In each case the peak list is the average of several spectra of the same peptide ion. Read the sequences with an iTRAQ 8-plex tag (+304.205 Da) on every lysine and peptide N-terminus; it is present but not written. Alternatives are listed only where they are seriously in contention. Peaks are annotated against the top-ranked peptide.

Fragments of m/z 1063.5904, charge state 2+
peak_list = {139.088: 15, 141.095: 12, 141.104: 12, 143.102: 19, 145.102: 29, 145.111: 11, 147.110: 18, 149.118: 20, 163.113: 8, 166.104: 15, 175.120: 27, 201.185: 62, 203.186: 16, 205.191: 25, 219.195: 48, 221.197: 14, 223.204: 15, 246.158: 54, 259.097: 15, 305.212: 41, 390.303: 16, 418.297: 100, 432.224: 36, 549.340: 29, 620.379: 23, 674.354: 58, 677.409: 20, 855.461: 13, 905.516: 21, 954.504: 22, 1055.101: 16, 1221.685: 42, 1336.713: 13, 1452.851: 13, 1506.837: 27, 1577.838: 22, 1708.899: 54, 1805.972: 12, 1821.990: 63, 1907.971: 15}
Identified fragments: [(418.30, "b1+"), (674.35, "y6+"), (1708.90, "y13+"), (246.16, "y2+"), (1221.69, "y8+"), (305.21, "whole tag"), (432.22, "y4+"), (549.34, "b2+"), (175.12, "y1+"), (620.38, "b3+"), (905.52, "b6+"), (677.41, "b4+"), (390.30, "a1+"), (1336.71, "y9+"), (1452.85, "b8+")]
Shortlist: {"IMAGIDKDIEGEAR": "very strong"}
PTMs: only the fixed ones; Calculated mass: 2125.1663 Da; Backbone bonds with an ion: 10 of 13; Protein's organism: Escherichia coli

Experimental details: The biological material was derived from Escherichia coli. MS/MS fragmentation: HCD.